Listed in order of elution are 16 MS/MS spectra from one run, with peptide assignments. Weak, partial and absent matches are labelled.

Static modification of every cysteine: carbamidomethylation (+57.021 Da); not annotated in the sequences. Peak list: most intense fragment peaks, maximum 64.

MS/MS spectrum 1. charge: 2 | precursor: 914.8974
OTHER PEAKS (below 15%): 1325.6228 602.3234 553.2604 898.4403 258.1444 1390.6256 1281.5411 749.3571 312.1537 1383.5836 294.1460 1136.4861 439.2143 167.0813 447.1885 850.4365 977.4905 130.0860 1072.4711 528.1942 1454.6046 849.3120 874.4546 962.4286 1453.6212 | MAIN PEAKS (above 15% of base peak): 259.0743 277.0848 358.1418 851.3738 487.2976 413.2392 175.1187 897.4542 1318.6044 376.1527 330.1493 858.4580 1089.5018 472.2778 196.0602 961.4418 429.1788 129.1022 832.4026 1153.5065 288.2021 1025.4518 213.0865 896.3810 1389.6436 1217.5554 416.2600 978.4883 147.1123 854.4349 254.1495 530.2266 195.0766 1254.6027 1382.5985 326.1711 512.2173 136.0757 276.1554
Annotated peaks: y1 +R at 175.1187 | y2 +L at 288.2021 | y3 +Q at 416.2600 | y4 +A at 487.2976 | y5 +D at 602.3234 | y9 at 1153.5065 | y10 +Q at 1281.5411 | y11 +T at 1382.5985 | y12 +A at 1453.6212 | b2 +EM[Oxidation] at 277.0848 | b3 +V at 376.1527 | b4 +A at 447.1885 | b2-CH4SO at 213.0865 | b2-H2O at 259.0743 | b3-CH4SO at 312.1537 | b3-H2O at 358.1418 | b4-H2O at 429.1788 | b5-H2O at 530.2266
Proposed peptide: EM[Oxidation]VATQQEM[Dioxidation]MDAQLR
ID confidence: 0.50
Could also be: EM[Oxidation]VATQQEMM[Dioxidation]DAQLR, probability 0.40

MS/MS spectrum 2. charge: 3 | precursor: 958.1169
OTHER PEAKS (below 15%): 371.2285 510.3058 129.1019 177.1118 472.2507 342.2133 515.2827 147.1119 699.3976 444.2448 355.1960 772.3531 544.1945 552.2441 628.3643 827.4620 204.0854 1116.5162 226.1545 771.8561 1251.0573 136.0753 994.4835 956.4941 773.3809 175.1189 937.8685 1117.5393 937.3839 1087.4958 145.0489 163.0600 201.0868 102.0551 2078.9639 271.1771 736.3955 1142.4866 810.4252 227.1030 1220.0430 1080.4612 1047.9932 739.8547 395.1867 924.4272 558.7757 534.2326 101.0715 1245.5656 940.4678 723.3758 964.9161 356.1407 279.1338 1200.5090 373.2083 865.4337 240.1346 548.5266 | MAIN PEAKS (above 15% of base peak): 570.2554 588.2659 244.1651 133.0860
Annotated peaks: y1 +K at 147.1119 | y2 +P at 244.1651 | y3 +E at 373.2083 | y4 +A at 444.2448 | y6 +LA at 628.3643 | y7 +A at 699.3976 | y8 +Q at 827.4620 | y9 +E at 956.4941 | y10 +C at 1116.5162 | y10(2+) at 558.7757 | y11 +E at 1245.5656 | b4 at 515.2827 | y1-H2O at 129.1019 | y2-H2O at 226.1545 | y3-H2O at 355.1960 | y8-NH3 at 810.4252 | a1 at 102.0551 | internal AAP at 240.1346 | internal KAA at 271.1771 | internal KAAA at 342.2133 | imm Q at 101.0715
Proposed peptide: EEKKAAAPAPEEEMDECEQALAAEPK via the M+1 peak
ID confidence: 0.90

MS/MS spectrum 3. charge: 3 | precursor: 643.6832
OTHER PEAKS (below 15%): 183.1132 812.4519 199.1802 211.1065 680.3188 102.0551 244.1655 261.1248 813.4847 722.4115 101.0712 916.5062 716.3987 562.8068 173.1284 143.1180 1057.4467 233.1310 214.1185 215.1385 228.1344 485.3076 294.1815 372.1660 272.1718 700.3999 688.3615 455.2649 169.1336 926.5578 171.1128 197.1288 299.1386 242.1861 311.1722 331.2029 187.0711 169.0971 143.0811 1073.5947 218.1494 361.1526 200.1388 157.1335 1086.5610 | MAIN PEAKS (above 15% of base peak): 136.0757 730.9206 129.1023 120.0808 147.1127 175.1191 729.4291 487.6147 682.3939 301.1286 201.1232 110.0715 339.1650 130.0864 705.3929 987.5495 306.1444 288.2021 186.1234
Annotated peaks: y1 +R at 175.1191 | y2 +P at 272.1718 | y12(2+) at 682.3939 | y13(2+) +P at 730.9206 | y14(2+) +Y at 812.4519 | b2 +AA at 143.0811 | b3 +Y at 306.1444 | y13-NH3(2+) at 722.4115 | imm Q at 101.0712 | imm Y at 136.0757
Proposed peptide: AAYYPPSQIAQLR[Methyl]PSPR
ID confidence: 0.35

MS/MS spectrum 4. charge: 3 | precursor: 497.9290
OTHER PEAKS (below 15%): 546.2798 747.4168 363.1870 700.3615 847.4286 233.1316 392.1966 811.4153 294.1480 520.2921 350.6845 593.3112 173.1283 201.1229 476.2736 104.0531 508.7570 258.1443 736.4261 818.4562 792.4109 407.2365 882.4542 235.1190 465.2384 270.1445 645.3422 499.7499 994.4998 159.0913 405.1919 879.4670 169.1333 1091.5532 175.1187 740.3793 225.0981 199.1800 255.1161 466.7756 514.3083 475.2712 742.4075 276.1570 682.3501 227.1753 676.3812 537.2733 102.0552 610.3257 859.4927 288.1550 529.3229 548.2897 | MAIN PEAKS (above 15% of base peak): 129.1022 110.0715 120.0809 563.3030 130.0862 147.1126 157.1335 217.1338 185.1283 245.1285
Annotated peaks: y1 +K at 147.1126 | y2 +E at 276.1570 | y3 +S at 363.1870 | y4 +L at 476.2736 | y5 +S at 563.3030 | y6 +H at 700.3615 | y6(2+) at 350.6845 | y7 +F at 847.4286 | y8 +F at 994.4998 | y9 +P at 1091.5532 | y9(2+) at 546.2798 | y10(2+) +K at 610.3257 | b5 at 645.3422 | b6 +F at 792.4109 | b7(2+) +H at 465.2384 | b8(2+) +S at 508.7570 | y1-H2O at 129.1022 | y1-NH3 at 130.0862 | y2-H2O at 258.1443 | y6-H2O at 682.3501 | y9-H2O(2+) at 537.2733 | b2-H2O at 255.1161 | b8-H2O(2+) at 499.7499 | a2 at 245.1285 | internal SL-CO at 173.1283 | internal SL at 201.1229 | internal HS at 225.0981 | internal SLS-H2O at 270.1445 | internal SLS at 288.1550 | internal PFF at 392.1966 | internal KPFF at 520.2921 | imm E at 102.0552 | imm M at 104.0531 | imm H at 110.0715 | imm F at 120.0809
Proposed peptide: [Formyl]-MIKPFFHSLSEK
ID confidence: 0.80

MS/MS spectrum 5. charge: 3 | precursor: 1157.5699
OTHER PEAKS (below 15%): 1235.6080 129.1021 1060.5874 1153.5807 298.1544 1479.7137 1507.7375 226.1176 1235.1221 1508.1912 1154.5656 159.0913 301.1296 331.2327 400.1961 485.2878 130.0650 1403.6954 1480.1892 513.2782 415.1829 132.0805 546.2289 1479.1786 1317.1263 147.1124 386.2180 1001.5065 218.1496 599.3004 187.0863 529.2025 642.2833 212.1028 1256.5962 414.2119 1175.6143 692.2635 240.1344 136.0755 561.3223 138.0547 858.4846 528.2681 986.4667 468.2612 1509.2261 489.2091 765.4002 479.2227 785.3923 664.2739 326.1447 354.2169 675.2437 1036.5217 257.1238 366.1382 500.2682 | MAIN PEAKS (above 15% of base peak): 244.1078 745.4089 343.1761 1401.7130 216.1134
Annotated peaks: y1 +K at 147.1124 | y2 +A at 218.1496 | y3 +L at 331.2327 | y5 +TE at 561.3223 | y7 +PS at 745.4089 | y8 +I at 858.4846 | y10 +TT at 1060.5874 | y11 +D at 1175.6143 | y13 +PE at 1401.7130 | y14(2+) +K at 765.4002 | y19(2+) at 1036.5217 | y21(2+) +SF at 1153.5807 | y22(2+) +Y at 1235.1221 | y27(2+) at 1507.7375 | b2 +GW at 244.1078 | b3 +V at 343.1761 | b5 +LG at 513.2782 | y1-H2O at 129.1021 | a2 at 216.1134 | a5 at 485.2878 | internal PN at 212.1028 | internal QQ at 257.1238 | internal PNN at 326.1447 | internal PSTE at 415.1829 | internal PNNY at 489.2091 | internal PSTEL at 528.2681 | internal PSTELA at 599.3004 | imm Y at 136.0755 | imm W at 159.0913
Proposed peptide: GWVLGPNNYYSFASQQQKPEDTTIPSTELAK via the M+1 peak
ID confidence: 0.30
Could also be: GWVLGPN[Deamidated]NYYSFASQQQKPEDTTIPSTELAK, probability 0.10; GWVLGPNN[Deamidated]YYSFASQQQKPEDTTIPSTELAK, probability 0.10; GWVLGPNNYYSFASQQQ[Deamidated]KPEDTTIPSTELAK, probability 0.10

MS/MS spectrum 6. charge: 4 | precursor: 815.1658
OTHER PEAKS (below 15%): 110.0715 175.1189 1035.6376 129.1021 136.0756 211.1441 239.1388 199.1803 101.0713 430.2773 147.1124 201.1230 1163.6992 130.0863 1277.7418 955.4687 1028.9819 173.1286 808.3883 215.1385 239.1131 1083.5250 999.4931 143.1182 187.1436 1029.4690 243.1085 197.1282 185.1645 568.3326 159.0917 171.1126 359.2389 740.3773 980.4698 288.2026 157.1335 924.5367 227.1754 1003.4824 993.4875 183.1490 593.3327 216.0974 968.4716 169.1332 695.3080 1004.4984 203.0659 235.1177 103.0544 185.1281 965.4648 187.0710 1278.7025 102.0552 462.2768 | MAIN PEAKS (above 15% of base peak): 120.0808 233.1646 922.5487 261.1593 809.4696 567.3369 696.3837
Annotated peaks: y1 +R at 175.1189 | y2 +L at 288.2026 | y3 +A at 359.2389 | y4 +A at 430.2773 | y5 +H at 567.3369 | y6 +E at 696.3837 | y7 +L at 809.4696 | y8 +L at 922.5487 | y9 +I at 1035.6376 | y10 +Q at 1163.6992 | y11 +N at 1277.7418 | b2 +FL at 261.1593 | b9 at 955.4687 | a2 at 233.1646 | internal GL-CO at 143.1182 | internal AL-CO at 157.1335 | internal GL at 171.1126 | internal LS-CO at 173.1286 | internal AL at 185.1281 | internal DA at 187.0710 | internal IL-CO at 199.1803 | internal LS at 201.1230 | internal SD at 203.0659 | internal SQ at 216.0974 | internal IL at 227.1754 | internal QN at 243.1085 | imm Q at 101.0713 | imm E at 102.0552 | imm H at 110.0715 | imm F at 120.0808
Proposed peptide: FLSDANGLHLFQM[Oxidation]GTDSQNQILLEHAALR via the M+2 peak
ID confidence: 0.85

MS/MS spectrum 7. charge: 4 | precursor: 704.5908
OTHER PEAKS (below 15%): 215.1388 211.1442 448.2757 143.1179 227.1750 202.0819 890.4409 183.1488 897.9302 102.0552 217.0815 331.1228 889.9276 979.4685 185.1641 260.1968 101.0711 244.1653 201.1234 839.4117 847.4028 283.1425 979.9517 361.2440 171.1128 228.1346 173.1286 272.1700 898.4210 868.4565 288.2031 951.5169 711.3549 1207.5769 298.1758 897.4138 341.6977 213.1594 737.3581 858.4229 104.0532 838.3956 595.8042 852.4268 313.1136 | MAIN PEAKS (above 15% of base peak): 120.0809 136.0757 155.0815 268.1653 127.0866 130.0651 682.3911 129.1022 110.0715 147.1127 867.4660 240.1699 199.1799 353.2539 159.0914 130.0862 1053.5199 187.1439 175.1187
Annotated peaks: y1 +K at 147.1127 | y2 +I at 260.1968 | y3 +T at 361.2440 | y4 +S at 448.2757 | y6 +PH at 682.3911 | y6(2+) at 341.6977 | y6(3+) at 228.1346 | y8 +GQ at 867.4660 | y10(2+) +HW at 595.8042 | y14(2+) at 847.4028 | y15(2+) +T at 897.9302 | y16(2+) +Y at 979.4685 | b2 +GP at 155.0815 | b3 +L at 268.1653 | y1-H2O at 129.1022 | y1-NH3 at 130.0862 | y14-H2O(2+) at 838.3956 | a2 at 127.0866 | a3 at 240.1699 | internal PL-CO at 183.1488 | internal TI-CO at 187.1439 | internal LI-CO at 199.1799 | internal NS at 202.0819 | internal PL at 211.1442 | internal TI at 215.1388 | internal SE at 217.0815 | internal LI at 227.1750 | internal NSE-H2O at 313.1136 | internal NSE at 331.1228 | imm Q at 101.0711 | imm E at 102.0552 | imm H at 110.0715 | imm F at 120.0809 | imm Y at 136.0757 | imm W at 159.0914
Proposed peptide: GPLINSEFYTGW[Dioxidation]LDHWGQPHSTIK
ID confidence: 0.75
Could also be: GPLINSEFYTGWLDHW[Dioxidation]GQPHSTIK, probability 0.10

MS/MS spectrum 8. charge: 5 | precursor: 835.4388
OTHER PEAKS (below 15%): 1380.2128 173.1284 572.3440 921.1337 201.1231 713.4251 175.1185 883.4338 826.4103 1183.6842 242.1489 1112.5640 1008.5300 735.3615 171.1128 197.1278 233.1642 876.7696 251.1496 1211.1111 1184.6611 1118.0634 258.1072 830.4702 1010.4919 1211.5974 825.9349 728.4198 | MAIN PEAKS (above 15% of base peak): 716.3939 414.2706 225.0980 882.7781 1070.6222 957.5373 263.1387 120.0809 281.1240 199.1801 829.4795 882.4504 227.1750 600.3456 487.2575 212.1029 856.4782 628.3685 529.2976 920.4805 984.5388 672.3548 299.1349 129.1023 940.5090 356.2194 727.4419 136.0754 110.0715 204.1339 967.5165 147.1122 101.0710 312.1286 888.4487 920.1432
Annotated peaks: y1 +K at 147.1122 | y2 +G at 204.1339 | y4 +PL at 414.2706 | y5 +D at 529.2976 | y6 +V at 628.3685 | y7 +V at 727.4419 | y8 +E at 856.4782 | y9 +Q at 984.5388 | y11 +SL at 1184.6611 | y26(3+) at 940.5090 | b2 +SH at 225.0980 | b3 +S at 312.1286 | b23(3+) at 826.4103 | b25(3+) +VS at 888.4487 | y1-H2O at 129.1023 | y9-NH3 at 967.5165 | b26-NH3(2+) at 1380.2128 | internal GGP at 212.1029 | internal PNS-H2O at 281.1240 | internal PNS at 299.1349 | imm Q at 101.0710 | imm H at 110.0715 | imm F at 120.0809
Proposed peptide: SHSVGGPLQNIDFTQRPFHGISTVSLPNSLQEVVDPLGK via the M+2 peak
ID confidence: 0.60
Could also be: SHSVGGPLQN[Deamidated]IDFTQRPFHGISTVSLPNSLQEVVDPLGK via the M+1 peak, probability 0.15; SHSVGGPLQNIDFTQRPFHGISTVSLPN[Deamidated]SLQEVVDPLGK via the M+1 peak, probability 0.10

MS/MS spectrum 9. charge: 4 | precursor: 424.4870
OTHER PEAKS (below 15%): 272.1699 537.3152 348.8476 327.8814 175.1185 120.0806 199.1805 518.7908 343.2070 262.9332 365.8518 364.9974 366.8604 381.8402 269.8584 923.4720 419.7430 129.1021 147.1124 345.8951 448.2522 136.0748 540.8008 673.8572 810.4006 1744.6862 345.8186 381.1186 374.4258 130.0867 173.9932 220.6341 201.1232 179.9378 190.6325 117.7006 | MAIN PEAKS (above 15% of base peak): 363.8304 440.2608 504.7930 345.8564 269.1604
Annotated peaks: y1 +R at 175.1185 | y2 +P at 272.1699 | y3 +A at 343.2070 | y4 +P at 440.2608 | y4(2+) at 220.6341 | b9 at 923.4720 | imm F at 120.0806 | imm Y at 136.0748
Proposed peptide: YPHAAVNGLFLAPAPR via the M+1 peak
ID confidence: 0.90

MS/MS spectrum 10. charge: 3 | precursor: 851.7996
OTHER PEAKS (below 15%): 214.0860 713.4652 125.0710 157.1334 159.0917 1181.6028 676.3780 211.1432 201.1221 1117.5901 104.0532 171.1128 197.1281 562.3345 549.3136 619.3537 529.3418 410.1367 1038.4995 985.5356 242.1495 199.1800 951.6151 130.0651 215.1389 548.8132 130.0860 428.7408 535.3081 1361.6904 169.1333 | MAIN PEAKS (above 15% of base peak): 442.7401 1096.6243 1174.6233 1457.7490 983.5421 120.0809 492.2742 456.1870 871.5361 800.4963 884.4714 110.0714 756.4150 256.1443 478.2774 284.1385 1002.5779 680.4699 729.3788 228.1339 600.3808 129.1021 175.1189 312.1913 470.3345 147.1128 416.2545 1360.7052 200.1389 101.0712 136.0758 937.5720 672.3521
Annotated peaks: y1 +R at 175.1189 | y4 +LLQ at 529.3418 | y5 +A at 600.3808 | y6 +L at 713.4652 | y7 +S at 800.4963 | y8 +A at 871.5361 | y9 +M at 1002.5779 | y10 +D at 1117.5901 | y11 +G at 1174.6233 | y12 +W at 1360.7052 | y13 +P at 1457.7490 | y13(2+) at 729.3788 | b3 +[Formyl]-IGL at 312.1913 | b5 +IH at 562.3345 | b6 +G at 619.3537 | b7 +H at 756.4150 | b8 +Q at 884.4714 | b8(2+) at 442.7401 | b9 +V at 983.5421 | b9(2+) at 492.2742 | b10 +I at 1096.6243 | b10(2+) at 548.8132 | a2 at 171.1128 | internal QV-CO at 200.1389 | internal SL at 201.1221 | internal IP at 211.1432 | internal QV at 228.1339 | internal LQ at 242.1495 | internal PW-CO at 256.1443 | internal PW at 284.1385 | internal PWGD at 456.1870 | internal HQVI at 478.2774 | imm Q at 101.0712 | imm M at 104.0532 | imm H at 110.0714 | imm W at 159.0917 | b10(2+) 13C at 549.3136
Proposed peptide: [Formyl]-IGLIHGHQVIPWGDMASLALLQR
ID confidence: 0.85

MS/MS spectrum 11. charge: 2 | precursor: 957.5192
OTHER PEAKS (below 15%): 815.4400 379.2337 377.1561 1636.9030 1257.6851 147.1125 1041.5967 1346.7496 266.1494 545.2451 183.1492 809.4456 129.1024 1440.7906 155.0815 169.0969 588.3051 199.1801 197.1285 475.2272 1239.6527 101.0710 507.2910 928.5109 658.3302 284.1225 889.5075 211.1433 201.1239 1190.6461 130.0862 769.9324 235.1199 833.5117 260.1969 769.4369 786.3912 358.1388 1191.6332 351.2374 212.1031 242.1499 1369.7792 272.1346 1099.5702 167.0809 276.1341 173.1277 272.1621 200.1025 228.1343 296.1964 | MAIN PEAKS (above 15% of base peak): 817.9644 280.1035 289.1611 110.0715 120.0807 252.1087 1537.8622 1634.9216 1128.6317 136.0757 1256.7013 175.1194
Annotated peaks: y1 +R at 175.1194 | y2 +N at 289.1611 | y4 +AD at 475.2272 | y5 +L at 588.3051 | y7 +NL at 815.4400 | y8 +I at 928.5109 | y9 +L at 1041.5967 | y10 +S at 1128.6317 | y11 +Q at 1256.7013 | y12 +I at 1369.7792 | y13 +A at 1440.7906 | y14 +P at 1537.8622 | y14(2+) at 769.4369 | y15 +P at 1634.9216 | y15(2+) at 817.9644 | b3 +[Formyl]-GGH at 280.1035 | b4 +P at 377.1561 | b6 +PA at 545.2451 | b7 +I at 658.3302 | b8 +Q at 786.3912 | b11 +SLI at 1099.5702 | y2-NH3 at 272.1346 | y11-NH3 at 1239.6527 | y15-NH3(2+) at 809.4456 | a3 at 252.1087 | internal PA at 169.0969 | internal SL-CO at 173.1277 | internal SL at 201.1239 | internal IN at 228.1343 | internal HP at 235.1199 | internal IQ at 242.1499 | internal PPA at 266.1494 | internal PPAI at 379.2337 | internal PPAIQ at 507.2910 | imm Q at 101.0710 | imm H at 110.0715 | y14(2+) 13C at 769.9324
Proposed peptide: [Formyl]-GGHPPAIQSLINLLADNR
ID confidence: 0.85

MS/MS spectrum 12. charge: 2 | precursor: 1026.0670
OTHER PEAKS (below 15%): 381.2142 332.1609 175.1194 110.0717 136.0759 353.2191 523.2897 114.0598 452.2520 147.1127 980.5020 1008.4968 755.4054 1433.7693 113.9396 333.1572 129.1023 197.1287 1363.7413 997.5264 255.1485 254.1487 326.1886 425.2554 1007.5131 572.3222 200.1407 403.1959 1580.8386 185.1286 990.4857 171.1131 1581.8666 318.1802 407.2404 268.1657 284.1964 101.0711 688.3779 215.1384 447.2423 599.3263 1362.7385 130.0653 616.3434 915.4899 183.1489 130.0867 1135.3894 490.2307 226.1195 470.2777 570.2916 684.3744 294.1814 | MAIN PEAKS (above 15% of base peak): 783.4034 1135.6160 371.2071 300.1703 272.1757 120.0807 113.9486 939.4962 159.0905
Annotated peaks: y1 +K at 147.1127 | y2 +F at 294.1814 | y3 +S at 381.2142 | y4 +A at 452.2520 | y5 +A at 523.2897 | y7 +PY at 783.4034 | y9 +GV at 939.4962 | y11 +PV at 1135.6160 | y13 +NL at 1362.7385 | y14 +A at 1433.7693 | y15 +F at 1580.8386 | b2 +WL at 300.1703 | b3 +A at 371.2071 | b4 +V at 470.2777 | b6 +FA at 688.3779 | y1-H2O at 129.1023 | y1-NH3 at 130.0867 | y12-NH3(2+) at 616.3434 | b5-H2O at 599.3263 | b15-NH3 at 1581.8666 | a2 at 272.1757 | internal AV at 171.1131 | internal LA at 185.1286 | internal PV at 197.1287 | internal PVG at 254.1487 | internal LAV at 284.1964 | internal AVF at 318.1802 | internal PYA at 332.1609 | internal FAN at 333.1572 | internal PVGV at 353.2191 | internal PYAA at 403.1959 | internal PYAAS at 490.2307 | imm F at 120.0807 | imm Y at 136.0759 | imm W at 159.0905 | y13 13C at 1363.7413
Proposed peptide: WLAVFANLPVGVPYAASFK via the M+1 peak
ID confidence: 0.99

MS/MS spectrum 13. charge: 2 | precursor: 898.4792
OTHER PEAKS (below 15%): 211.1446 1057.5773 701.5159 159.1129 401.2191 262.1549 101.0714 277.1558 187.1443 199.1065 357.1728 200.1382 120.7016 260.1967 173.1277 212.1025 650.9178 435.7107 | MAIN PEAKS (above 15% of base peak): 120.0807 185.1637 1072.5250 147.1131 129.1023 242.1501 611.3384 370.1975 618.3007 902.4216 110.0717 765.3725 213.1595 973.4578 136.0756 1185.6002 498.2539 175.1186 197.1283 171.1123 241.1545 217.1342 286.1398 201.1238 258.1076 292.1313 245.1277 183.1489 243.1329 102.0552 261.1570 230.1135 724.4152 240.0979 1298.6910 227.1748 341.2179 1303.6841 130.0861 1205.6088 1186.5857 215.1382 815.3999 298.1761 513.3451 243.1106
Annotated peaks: y1 +R at 175.1186 | y2 +S at 262.1549 | y5 +PMQ at 618.3007 | y6 +F at 765.3725 | y7 +H at 902.4216 | y8 +A at 973.4578 | y9 +V at 1072.5250 | y10 +I at 1185.6002 | y11 +L at 1298.6910 | b2 +[Formyl]-VL at 241.1545 | b3 +E at 370.1975 | b4 +Q at 498.2539 | b5 +L at 611.3384 | b6 +I at 724.4152 | y2-NH3 at 245.1277 | a2 at 213.1595 | internal VA at 171.1123 | internal LE-CO at 215.1382 | internal LI at 227.1748 | internal EQ-CO at 230.1135 | internal EQ-H2O at 240.0979 | internal QL at 242.1501 | internal LE at 243.1329 | internal EQ at 258.1076 | imm Q at 101.0714 | imm E at 102.0552 | imm H at 110.0717 | imm F at 120.0807
Proposed peptide: [Formyl]-VLEQLIVAHFPMQSR
ID confidence: 0.85

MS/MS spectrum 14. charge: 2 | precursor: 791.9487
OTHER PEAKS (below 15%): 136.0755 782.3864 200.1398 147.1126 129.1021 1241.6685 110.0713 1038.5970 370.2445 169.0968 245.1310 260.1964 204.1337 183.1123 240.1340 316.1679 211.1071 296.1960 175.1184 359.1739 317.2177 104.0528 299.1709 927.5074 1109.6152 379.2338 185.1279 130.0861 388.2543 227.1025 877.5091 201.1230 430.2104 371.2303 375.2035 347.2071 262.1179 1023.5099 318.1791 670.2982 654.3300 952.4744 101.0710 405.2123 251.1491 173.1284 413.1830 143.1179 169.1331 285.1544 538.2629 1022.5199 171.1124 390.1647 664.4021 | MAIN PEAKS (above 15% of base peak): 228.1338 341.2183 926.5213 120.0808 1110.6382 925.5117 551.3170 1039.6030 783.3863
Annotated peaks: y1 +K at 147.1126 | y2 +L at 260.1964 | y3 +Q at 388.2543 | y4 +Y at 551.3170 | y5 +L at 664.4021 | y8 +GGF at 925.5117 | y9 +L at 1038.5970 | b2 +LN at 228.1338 | b3 +L at 341.2183 | y1-H2O at 129.1021 | y1-NH3 at 130.0861 | y3-H2O at 370.2445 | y3-NH3 at 371.2303 | b2-NH3 at 211.1071 | a2 at 200.1398 | internal LG-CO at 143.1179 | internal LG at 171.1124 | internal AL at 185.1279 | internal LM at 245.1310 | internal GGF at 262.1179 | internal ALGG at 299.1709 | internal LMA at 316.1679 | internal GFL at 318.1791 | internal NLM at 359.1739 | internal LGGF at 375.2035 | internal LYQ at 405.2123 | internal NLMA at 430.2104 | imm Q at 101.0710 | imm M at 104.0528 | imm F at 120.0808 | imm Y at 136.0755 | y8 13C at 926.5213 | y9 13C at 1039.6030
Proposed peptide: LNLMALGGFLYQLK via the M+2 peak
ID confidence: 0.99

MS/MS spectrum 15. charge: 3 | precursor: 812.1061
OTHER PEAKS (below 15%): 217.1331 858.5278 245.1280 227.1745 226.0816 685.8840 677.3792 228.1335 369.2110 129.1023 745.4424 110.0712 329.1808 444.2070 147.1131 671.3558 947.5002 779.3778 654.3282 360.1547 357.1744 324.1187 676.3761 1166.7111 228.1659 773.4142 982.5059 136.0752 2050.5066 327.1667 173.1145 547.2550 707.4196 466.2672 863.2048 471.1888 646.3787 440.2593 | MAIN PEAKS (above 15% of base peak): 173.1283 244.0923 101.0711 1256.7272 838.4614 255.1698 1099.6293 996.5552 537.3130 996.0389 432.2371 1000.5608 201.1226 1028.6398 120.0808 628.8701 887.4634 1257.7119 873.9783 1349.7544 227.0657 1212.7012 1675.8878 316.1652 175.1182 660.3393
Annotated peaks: y1 +R at 175.1182 | y3 +AW at 432.2371 | y4 +D at 547.2550 | y5 +L at 660.3393 | y6 +L at 773.4142 | y7 +N at 887.4634 | y8 +L at 1000.5608 | y9 +V at 1099.6293 | y10 +L at 1212.7012 | y11 +H at 1349.7544 | y14 +PTQ at 1675.8878 | y14(2+) at 838.4614 | y15(2+) +A at 873.9783 | y16(2+) +F at 947.5002 | y17(2+) +P at 996.0389 | b2 +SL at 201.1226 | b3 +Q at 329.1808 | b4 +D at 444.2070 | a2 at 173.1283 | internal PF-CO at 217.1331 | internal LL at 227.1745 | internal LN at 228.1335 | internal QD at 244.0923 | internal PF at 245.1280 | internal PFA at 316.1652 | internal PTQ at 327.1667 | internal LQD at 357.1744 | internal DPF at 360.1547 | internal PTQHLV at 676.3761 | imm Q at 101.0711 | imm H at 110.0712 | imm F at 120.0808
Proposed peptide: SLQDPFAPTQHLVLNLLDAWR
ID confidence: 0.99

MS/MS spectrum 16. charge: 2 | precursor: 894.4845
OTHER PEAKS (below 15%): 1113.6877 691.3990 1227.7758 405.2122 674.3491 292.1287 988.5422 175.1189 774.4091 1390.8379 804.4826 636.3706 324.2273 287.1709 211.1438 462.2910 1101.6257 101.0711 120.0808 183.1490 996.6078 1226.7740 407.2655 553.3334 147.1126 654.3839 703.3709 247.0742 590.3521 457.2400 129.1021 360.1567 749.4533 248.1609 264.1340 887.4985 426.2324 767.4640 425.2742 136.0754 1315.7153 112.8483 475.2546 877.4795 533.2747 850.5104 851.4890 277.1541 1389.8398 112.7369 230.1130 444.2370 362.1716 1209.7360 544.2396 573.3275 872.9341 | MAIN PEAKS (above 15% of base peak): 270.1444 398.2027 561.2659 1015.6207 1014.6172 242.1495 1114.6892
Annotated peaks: y1 +R at 175.1189 | y6 at 703.3709 | y7 +A at 774.4091 | y8 +L at 887.4985 | y9 +T at 988.5422 | y10 +L at 1101.6257 | y12 +DV at 1315.7153 | b2 +MD at 247.0742 | b3 +I at 360.1567 | imm Q at 101.0711
Proposed peptide: MDILDVLTLAAQELSR
ID confidence: 0.85

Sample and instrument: The sample is from Homo sapiens. Androgen-sensitive VCaP prostate cancer cells were stimulated with the synthetic androgen R1881 and treated with the AR antagonist darolutamide, and profiled by label-free proteomics at two time points. The study compares protein responses with transcript responses to androgen stimulation and AR inhibition. Enzyme used for proteolysis: trypsin. The spectra come from Q Exactive Plus, and fragmentation was by HCD.